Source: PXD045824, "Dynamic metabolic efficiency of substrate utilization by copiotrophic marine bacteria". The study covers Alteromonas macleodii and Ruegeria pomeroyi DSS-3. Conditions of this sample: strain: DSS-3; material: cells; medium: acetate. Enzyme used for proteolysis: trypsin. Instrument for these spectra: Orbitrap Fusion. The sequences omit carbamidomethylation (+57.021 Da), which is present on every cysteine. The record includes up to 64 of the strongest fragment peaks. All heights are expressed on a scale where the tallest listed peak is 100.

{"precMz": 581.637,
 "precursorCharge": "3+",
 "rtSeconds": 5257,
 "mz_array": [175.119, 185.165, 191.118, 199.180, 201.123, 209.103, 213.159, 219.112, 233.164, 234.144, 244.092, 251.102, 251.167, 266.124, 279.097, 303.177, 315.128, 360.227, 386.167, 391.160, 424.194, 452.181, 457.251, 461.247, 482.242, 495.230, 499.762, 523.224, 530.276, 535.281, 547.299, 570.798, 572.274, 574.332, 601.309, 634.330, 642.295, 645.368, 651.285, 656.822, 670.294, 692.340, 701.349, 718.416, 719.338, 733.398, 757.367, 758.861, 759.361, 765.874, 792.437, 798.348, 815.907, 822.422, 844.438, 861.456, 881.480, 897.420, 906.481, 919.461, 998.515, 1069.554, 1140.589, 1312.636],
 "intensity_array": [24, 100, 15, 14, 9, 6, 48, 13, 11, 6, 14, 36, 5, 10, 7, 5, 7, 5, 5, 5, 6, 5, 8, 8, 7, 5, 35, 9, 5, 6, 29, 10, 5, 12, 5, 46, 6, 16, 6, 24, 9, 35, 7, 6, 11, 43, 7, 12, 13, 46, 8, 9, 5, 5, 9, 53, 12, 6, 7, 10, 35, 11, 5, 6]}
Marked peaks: 175.119: y1, 303.177: y3, 547.299: y5, 634.330: y6, 733.398: y7, 861.456: y8, 998.515: y9, 499.762: y9(2+), 1069.554: y10, 535.281: y10(2+), 1140.589: y11, 570.798: y11(2+), 1312.636: y13, 656.822: y13(2+), 692.340: y14(2+), 765.874: y15(2+), 822.422: y16(2+), 213.159: b2, 360.227: b3, 530.276: y5-17, 844.438: y8-17, 757.367: y15-17(2+), 185.165: a2, 191.118: int. FA-28, 209.103: int. AH, 219.112: int. FA, 244.092: int. AGD, 266.124: int. HQ, 315.128: int. AGDA, 391.160: int. FAGD
Potential peptides:
1. VLFAGDAAHQVSPFGAR | very strong, 99%
Formula: C79H119N23O22 | Calculated monoisotopic mass: 1741.8900 Da | Bond coverage: 13 of 16